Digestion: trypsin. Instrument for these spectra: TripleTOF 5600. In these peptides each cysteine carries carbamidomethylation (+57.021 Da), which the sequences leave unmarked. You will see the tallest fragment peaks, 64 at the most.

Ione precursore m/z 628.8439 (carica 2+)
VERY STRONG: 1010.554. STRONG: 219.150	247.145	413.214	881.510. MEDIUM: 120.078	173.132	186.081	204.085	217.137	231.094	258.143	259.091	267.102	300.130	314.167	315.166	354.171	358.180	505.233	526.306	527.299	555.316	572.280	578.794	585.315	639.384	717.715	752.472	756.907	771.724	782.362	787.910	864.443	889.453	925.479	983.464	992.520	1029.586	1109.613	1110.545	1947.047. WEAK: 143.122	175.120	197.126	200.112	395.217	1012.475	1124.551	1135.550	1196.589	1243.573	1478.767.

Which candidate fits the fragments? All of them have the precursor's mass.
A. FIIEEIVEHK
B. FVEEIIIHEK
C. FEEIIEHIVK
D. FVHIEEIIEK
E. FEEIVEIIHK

B; FVEEIIIHEK. b and y ion matches: 3 for A, 10 for B, 2 for C, 4 for D and 3 for E.

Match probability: 90%
Fragment ions:
| m/z | ion |
|---|---|
| 413.214 | y3+ |
| 526.306 | y4+ |
| 639.384 | y5+ |
| 752.472 | y6+ |
| 881.510 | y7+ |
| 1010.554 | y8+ |
| 1109.613 | y9+ |
| 555.316 | y9++ |
| 247.145 | b2+ |
| 505.233 | b4+ |
| 258.143 | y2-H2O+ |
| 358.180 | b3-H2O+ |
| 219.150 | a2+ |